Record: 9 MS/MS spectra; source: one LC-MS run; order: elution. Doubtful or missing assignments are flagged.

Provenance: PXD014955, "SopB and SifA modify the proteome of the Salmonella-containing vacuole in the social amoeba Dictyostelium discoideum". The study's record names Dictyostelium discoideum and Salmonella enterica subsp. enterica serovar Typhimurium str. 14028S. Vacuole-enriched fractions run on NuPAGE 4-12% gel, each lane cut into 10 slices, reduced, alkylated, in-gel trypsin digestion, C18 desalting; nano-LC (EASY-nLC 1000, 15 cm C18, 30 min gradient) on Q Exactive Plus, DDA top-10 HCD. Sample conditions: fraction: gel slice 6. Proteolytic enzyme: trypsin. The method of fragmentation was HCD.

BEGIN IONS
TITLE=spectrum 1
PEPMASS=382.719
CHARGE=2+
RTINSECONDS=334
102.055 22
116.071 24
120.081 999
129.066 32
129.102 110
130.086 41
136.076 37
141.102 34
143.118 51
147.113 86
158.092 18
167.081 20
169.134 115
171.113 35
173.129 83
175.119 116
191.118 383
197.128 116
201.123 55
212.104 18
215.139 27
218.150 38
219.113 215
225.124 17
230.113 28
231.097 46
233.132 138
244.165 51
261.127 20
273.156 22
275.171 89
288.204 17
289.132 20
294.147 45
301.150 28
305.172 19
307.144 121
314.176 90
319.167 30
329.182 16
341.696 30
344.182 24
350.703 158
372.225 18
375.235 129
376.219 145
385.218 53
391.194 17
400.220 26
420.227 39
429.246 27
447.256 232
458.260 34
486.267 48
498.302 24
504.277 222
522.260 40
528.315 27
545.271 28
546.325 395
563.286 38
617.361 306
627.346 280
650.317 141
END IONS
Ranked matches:
  FAVATGAK, probability 99%
Annotated peaks: {"120.081": "F immonium", "546.325": "y6", "191.118": "a2", "617.361": "y7", "447.256": "y5", "219.113": "b2", "376.219": "y4", "129.102": "y1-H2O", "275.171": "y3", "147.113": "y1", "201.123": "y2-NH3", "143.118": "internal-AV-CO", "130.086": "y1-NH3", "218.150": "y2", "171.113": "internal-AV", "129.066": "internal-GA", "301.150": "internal-ATGA", "230.113": "internal-ATG", "429.246": "y5-H2O", "528.315": "y6-H2O", "212.104": "internal-ATG-H2O", "329.182": "internal-VATG"}

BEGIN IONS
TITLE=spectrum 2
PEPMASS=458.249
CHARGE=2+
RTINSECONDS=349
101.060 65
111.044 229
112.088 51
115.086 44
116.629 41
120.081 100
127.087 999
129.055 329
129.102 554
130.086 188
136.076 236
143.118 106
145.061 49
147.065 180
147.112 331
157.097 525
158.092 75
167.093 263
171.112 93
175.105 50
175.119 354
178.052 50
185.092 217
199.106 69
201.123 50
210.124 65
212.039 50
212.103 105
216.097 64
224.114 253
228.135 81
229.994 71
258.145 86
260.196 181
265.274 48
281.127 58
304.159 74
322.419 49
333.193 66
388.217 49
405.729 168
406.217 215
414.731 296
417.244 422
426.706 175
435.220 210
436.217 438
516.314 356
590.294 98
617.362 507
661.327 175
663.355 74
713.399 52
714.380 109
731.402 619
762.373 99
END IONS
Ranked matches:
  SPNTVLER, probability 99%
Annotated peaks: {"731.402": "y6", "157.097": "a2", "617.362": "y5", "417.244": "y3", "516.314": "y4", "175.119": "y1", "414.731": "y7^2", "185.092": "b2", "406.217": "y7-NH3^2", "405.729": "y7-H2O^2", "714.380": "y6-NH3", "158.092": "y1-NH3", "304.159": "y2", "281.127": "b3-H2O", "713.399": "y6-H2O", "112.088": "R-NH3 immonium"}

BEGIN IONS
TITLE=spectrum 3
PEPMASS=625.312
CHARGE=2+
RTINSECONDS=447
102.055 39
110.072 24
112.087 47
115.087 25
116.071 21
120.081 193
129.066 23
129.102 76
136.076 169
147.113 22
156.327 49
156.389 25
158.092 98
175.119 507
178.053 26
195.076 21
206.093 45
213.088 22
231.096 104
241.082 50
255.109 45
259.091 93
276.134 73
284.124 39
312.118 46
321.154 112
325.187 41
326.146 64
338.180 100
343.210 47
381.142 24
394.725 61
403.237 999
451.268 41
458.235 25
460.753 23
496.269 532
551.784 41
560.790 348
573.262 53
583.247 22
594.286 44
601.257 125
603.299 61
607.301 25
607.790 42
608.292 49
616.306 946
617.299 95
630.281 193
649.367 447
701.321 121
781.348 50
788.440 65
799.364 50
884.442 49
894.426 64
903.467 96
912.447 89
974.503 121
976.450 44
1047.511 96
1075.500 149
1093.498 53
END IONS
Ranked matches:
  EEADRPTIYR, probability 99%
Annotated peaks: {"403.237": "y6^2", "616.306": "p-H2O^2", "496.269": "y8^2", "175.119": "y1", "649.367": "y5", "560.790": "y9^2", "136.076": "Y immonium", "1075.500": "b9", "601.257": "b5", "974.503": "y8-NH3", "321.154": "y2-NH3", "231.096": "a2", "338.180": "y2", "158.092": "y1-NH3", "903.467": "y7-NH3", "1047.511": "a9", "259.091": "b2", "912.447": "b8", "788.440": "y6-NH3", "894.426": "b8-H2O", "394.725": "y6-NH3^2", "573.262": "a5", "781.348": "b7-H2O", "241.082": "b2-H2O", "799.364": "b7", "884.442": "a8", "112.087": "R-NH3 immonium", "312.118": "b3-H2O", "451.268": "y3", "325.187": "y5^2", "551.784": "y9-H2O^2", "102.055": "a1", "460.753": "y7^2", "583.247": "b5-H2O"}

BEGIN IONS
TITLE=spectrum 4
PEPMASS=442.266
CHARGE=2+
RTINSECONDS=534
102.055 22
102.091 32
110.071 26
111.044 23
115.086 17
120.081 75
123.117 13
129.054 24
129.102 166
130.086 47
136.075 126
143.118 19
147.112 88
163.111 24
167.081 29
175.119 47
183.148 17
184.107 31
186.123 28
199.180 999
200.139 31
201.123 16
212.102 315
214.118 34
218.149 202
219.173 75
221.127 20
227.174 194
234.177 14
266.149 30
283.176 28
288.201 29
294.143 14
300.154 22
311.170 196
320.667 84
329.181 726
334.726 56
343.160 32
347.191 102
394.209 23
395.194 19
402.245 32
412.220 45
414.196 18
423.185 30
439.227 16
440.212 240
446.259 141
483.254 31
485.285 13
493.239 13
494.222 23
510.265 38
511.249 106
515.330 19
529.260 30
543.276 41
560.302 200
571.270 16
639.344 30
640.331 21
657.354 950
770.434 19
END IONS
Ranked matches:
  LLPNVEAK, probability 99%
Annotated peaks: {"199.180": "a2", "657.354": "y6", "329.181": "y6^2", "212.102": "internal-PN", "440.212": "internal-PNVE", "218.149": "y2", "560.302": "y5", "311.170": "internal-PNV", "227.174": "b2", "129.102": "y1-H2O", "446.259": "y4", "511.249": "internal-PNVEA", "347.191": "y3", "147.112": "y1", "320.667": "y6-NH3^2", "130.086": "y1-NH3", "543.276": "y5-NH3", "214.118": "internal-NV", "343.160": "internal-NVE", "184.107": "internal-PN-CO", "200.139": "y2-H2O", "639.344": "y6-H2O", "186.123": "internal-NV-CO", "102.055": "E immonium", "300.154": "internal-VEA", "640.331": "y6-NH3", "770.434": "y7", "414.196": "internal-NVEA", "201.123": "y2-NH3"}

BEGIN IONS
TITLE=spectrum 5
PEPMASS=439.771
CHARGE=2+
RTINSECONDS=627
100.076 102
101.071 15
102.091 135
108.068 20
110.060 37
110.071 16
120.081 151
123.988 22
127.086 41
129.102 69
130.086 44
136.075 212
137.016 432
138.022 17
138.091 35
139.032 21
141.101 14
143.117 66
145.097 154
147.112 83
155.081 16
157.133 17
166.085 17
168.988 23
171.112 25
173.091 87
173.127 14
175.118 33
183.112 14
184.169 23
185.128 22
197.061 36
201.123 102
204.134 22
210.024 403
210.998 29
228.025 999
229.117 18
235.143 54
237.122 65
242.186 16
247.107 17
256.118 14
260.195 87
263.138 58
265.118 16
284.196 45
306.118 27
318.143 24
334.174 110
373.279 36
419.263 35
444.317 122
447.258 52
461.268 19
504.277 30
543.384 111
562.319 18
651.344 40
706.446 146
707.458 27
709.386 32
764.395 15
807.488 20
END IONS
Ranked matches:
  ATYVAIIK, probability 99%
Annotated peaks: {"136.075": "Y immonium", "145.097": "a2", "706.446": "y6", "444.317": "y4", "543.384": "y5", "334.174": "internal-YVA", "260.195": "y2", "173.091": "b2", "147.112": "y1", "129.102": "y1-H2O", "447.258": "internal-YVAI", "284.196": "internal-VAI", "130.086": "y1-NH3", "373.279": "y3", "318.143": "b3-H2O", "807.488": "y7", "155.081": "b2-H2O", "242.186": "y2-H2O"}

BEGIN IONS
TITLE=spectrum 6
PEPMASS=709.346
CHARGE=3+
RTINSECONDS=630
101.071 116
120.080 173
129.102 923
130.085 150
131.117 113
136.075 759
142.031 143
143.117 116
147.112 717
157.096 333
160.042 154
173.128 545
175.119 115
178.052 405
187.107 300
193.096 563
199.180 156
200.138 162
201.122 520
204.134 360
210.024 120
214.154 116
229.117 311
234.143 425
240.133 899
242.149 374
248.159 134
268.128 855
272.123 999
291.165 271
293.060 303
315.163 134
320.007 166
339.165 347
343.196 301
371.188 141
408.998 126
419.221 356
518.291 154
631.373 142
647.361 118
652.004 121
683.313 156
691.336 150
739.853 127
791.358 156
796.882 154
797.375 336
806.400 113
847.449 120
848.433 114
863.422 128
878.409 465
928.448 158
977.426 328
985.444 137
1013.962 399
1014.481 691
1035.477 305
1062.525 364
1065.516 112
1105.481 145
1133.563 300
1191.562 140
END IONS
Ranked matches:
  VGDVYNLSDKGDTDAQTISK, probability 90%
Annotated peaks: {"272.123": "b3", "129.102": "a2", "136.075": "Y immonium", "147.112": "y1", "878.409": "y16^2", "234.143": "y2", "1013.962": "y19^2", "157.096": "b2", "1035.477": "y10", "343.196": "a4", "683.313": "y13^2", "796.882": "y15^2", "130.085": "y1-NH3", "371.188": "b4", "985.444": "y18^2", "315.163": "internal-NLS", "863.422": "y8", "739.853": "y14^2", "647.361": "y6", "101.071": "Q immonium"}

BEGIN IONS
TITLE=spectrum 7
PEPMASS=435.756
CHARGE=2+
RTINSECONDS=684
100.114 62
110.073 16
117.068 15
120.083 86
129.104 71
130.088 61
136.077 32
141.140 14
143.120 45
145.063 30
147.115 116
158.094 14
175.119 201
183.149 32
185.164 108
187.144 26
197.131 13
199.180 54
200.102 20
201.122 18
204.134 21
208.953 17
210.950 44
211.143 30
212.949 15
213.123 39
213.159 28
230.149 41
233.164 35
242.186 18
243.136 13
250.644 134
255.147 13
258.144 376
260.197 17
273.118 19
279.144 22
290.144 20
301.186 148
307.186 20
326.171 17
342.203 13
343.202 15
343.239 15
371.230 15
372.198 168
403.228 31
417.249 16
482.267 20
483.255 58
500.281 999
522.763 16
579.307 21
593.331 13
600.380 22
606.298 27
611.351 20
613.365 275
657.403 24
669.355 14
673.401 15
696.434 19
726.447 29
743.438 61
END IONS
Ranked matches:
  SGIIPLDR, probability 90%
Annotated peaks: {"500.281": "y4", "258.144": "b3", "613.365": "y5", "175.119": "y1", "250.644": "y4^2", "483.255": "y4-NH3", "230.149": "a3", "183.149": "internal-IP-CO", "403.228": "y3", "145.063": "b2", "211.143": "internal-IP", "726.447": "y6", "307.186": "y5^2", "290.144": "y2", "482.267": "y4-H2O", "273.118": "y2-NH3", "326.171": "internal-PLD", "117.068": "a2", "371.230": "b4", "158.094": "y1-NH3"}

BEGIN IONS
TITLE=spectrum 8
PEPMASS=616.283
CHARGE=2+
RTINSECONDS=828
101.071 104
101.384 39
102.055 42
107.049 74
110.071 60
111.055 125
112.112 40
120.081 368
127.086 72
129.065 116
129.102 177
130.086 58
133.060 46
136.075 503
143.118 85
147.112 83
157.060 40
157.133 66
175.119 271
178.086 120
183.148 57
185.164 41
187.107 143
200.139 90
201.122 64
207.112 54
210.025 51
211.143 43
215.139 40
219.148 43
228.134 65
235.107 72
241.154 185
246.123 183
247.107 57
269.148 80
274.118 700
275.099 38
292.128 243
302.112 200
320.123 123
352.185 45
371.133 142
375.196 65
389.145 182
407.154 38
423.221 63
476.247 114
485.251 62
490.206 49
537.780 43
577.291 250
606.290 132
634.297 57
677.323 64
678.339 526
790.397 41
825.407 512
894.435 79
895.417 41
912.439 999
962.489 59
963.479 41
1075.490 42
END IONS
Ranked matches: not identified

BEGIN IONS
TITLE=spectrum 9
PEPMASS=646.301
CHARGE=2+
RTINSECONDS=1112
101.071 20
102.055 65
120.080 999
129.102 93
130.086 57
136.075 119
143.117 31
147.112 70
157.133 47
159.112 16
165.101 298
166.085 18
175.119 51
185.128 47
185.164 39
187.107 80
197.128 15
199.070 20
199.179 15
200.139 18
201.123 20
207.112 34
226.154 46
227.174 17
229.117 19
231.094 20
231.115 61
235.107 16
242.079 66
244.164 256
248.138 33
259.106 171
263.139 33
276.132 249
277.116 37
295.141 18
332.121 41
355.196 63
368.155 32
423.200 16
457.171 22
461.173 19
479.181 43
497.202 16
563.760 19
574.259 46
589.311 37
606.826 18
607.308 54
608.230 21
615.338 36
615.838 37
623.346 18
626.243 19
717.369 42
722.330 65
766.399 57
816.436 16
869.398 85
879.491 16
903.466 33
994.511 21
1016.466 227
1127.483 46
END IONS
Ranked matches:
  FQFFDSFEPK, probability 95%
Annotated peaks: {"120.080": "F immonium", "244.164": "y2", "276.132": "b2", "1016.466": "y8", "259.106": "b2-NH3", "129.102": "y1-H2O", "869.398": "y7", "147.112": "y1", "102.055": "E immonium", "722.330": "y6", "355.196": "y3-H2O", "130.086": "y1-NH3", "607.308": "y5", "1127.483": "b9-H2O", "226.154": "y2-H2O", "277.116": "internal-FE", "207.112": "internal-SF-CO", "248.138": "a2", "101.071": "Q immonium", "563.760": "y9-H2O^2", "295.141": "internal-FF", "423.200": "b3", "497.202": "internal-FFDS", "235.107": "internal-SF"}